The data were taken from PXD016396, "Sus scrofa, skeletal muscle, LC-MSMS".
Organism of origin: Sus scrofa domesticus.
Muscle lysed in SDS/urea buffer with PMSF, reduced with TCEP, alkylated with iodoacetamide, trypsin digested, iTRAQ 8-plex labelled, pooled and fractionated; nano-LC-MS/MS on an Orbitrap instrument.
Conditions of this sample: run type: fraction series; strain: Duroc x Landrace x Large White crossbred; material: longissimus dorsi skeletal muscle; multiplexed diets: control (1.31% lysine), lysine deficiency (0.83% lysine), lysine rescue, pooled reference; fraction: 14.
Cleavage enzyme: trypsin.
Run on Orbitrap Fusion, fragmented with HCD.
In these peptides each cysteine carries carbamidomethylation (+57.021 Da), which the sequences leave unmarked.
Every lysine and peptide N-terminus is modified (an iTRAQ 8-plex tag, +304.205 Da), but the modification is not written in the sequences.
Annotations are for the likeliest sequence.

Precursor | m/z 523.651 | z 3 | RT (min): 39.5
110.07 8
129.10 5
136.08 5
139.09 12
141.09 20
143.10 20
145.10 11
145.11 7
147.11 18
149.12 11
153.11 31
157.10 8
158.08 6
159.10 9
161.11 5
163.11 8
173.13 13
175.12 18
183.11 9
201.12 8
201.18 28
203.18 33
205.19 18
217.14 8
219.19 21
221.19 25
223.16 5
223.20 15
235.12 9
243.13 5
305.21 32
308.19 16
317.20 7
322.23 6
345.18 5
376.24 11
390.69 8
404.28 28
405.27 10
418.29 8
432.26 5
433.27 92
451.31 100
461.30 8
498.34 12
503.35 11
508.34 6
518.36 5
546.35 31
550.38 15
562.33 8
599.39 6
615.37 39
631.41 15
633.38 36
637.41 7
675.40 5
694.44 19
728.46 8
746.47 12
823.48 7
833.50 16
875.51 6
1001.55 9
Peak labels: {"451.31": "y1", "433.27": "b1", "615.37": "b3-H2O", "633.38": "b3", "546.35": "b2", "694.44": "y4", "550.38": "y2", "746.47": "b4", "405.27": "a1", "1001.55": "b7-H2O", "728.46": "b4-H2O", "637.41": "y3", "823.48": "y5", "875.51": "b5", "518.36": "a2"}
Top hit: QISLEGSVK, 99%
Modified residues: only the fixed ones
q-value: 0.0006
Order not fixed by the main ion series: none